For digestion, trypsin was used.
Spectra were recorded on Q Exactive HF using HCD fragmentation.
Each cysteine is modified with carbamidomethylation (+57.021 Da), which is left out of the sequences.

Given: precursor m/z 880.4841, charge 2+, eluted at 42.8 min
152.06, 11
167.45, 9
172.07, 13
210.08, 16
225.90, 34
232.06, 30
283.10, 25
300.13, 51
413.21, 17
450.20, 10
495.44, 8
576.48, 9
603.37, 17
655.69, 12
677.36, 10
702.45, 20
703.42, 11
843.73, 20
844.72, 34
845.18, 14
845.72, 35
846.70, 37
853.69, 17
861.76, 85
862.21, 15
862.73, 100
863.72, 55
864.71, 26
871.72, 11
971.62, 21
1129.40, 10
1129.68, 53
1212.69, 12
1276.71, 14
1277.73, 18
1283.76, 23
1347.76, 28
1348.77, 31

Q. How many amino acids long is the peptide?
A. Residues: 17.

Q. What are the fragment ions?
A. 172.07 = b2+; 283.10 = b3-NH3+; 300.13 = b3+; 413.21 = b4+; 603.37 = y5+; 702.45 = y6+; 971.62 = y9+; 1129.68 = y11+; 1276.71 = y12+; 1283.76 = y13-CH4SO+; 1347.76 = y13+; 1348.77 = y13+ isotope

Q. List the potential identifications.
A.
1) GNQLAM(+15.99)GTGLVVLETIK (prob. 99%)

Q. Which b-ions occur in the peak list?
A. b2, b3 and b4.

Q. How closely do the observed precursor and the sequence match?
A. Referenced to the computed m/z of 880.4848, the error is -0.8 ppm.

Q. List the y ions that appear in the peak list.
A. y5, y6, y9, y11, y12 and y13.